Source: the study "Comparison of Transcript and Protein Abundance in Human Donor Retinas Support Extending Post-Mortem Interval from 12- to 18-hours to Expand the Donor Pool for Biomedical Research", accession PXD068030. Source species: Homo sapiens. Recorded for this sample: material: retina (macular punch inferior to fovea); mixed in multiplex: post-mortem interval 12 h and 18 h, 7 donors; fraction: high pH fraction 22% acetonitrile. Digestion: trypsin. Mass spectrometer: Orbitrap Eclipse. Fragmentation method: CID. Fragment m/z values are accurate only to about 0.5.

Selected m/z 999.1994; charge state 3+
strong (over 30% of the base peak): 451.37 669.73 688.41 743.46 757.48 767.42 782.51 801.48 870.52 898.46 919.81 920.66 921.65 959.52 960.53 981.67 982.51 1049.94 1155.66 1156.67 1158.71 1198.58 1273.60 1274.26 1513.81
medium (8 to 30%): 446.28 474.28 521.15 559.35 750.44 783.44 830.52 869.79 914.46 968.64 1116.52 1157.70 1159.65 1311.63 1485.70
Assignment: (+304.21)-TVPDLEPVPEDELVFLMDNSK(+304.21) (probable, 90%)
Matched intensity: 40%
Cleavages seen: 8 of 20
Species: Homo sapiens
Precursor neutral mass: 2994.576 Da
Cleavage: one end was not made by the enzyme
Order not shown by the fragments: T1-L5, P7-V8, P9-L13, F15-L16, D18-S20
Fragment ions: y1 = 451.37, y4 = 767.42, y5 = 898.46, y7 = 1158.71, b5 = 830.52, b6 = 959.52, b8 = 1155.66, b13^2 = 869.79, b14^2 = 919.81, b16^2 = 1049.94, b20^2 = 1273.60, y10^2 or y4-NH3 = 750.44, b6 M+1 = 960.53, y7 M+1 = 1159.65